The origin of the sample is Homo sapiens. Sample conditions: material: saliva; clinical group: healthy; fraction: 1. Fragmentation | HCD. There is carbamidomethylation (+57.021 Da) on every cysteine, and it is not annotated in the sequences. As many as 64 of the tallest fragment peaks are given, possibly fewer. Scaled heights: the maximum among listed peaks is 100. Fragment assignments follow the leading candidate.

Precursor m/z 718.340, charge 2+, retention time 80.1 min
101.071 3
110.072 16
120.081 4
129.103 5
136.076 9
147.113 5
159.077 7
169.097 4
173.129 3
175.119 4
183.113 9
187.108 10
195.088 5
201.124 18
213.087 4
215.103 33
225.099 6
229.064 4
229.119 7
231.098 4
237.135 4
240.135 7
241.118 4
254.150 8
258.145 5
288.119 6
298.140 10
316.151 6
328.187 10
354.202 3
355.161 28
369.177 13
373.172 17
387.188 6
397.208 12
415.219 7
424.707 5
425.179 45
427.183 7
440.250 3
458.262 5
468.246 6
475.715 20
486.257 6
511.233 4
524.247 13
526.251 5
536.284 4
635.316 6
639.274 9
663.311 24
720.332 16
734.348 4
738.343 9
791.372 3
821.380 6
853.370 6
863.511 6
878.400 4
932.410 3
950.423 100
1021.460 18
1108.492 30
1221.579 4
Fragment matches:
950.423: y9
425.179: y4
215.103: b2
1108.492: y11
663.311: internal PDVDVH
475.715: y9 2+
1021.460: y10
201.124: internal IS
720.332: y7-H2O
110.072: immonium H
524.247: y5
397.208: b4-H2O
328.187: b3
187.108: a2
298.140: internal DIS-H2O
738.343: y7
639.274: y6
183.113: internal IS-H2O
415.219: b4
159.077: internal SA
427.183: internal PDVD
229.119: internal DI
486.257: b5
288.119: y3
468.246: b5-H2O
387.188: internal DISA
316.151: internal DIS
853.370: y8
458.262: a5
195.088: internal HG
526.251: internal PDVDV
231.098: y2
511.233: y10 2+
169.097: internal AP
213.087: y2-H2O
237.135: internal VH
1221.579: y12
173.129: internal IS-CO
932.410: y9-H2O
Top candidate: VDISAPDVDVHGPD (firm)
Modified residues: none
Calculated monoisotopic mass: 1434.6627 Da
Cleavages seen: 11 of 13
Source protein: Neuroblast differentiation-associated protein AHNAK (AHNAK, Q09666)
Protein positions: 1364-1377
Organism: Homo sapiens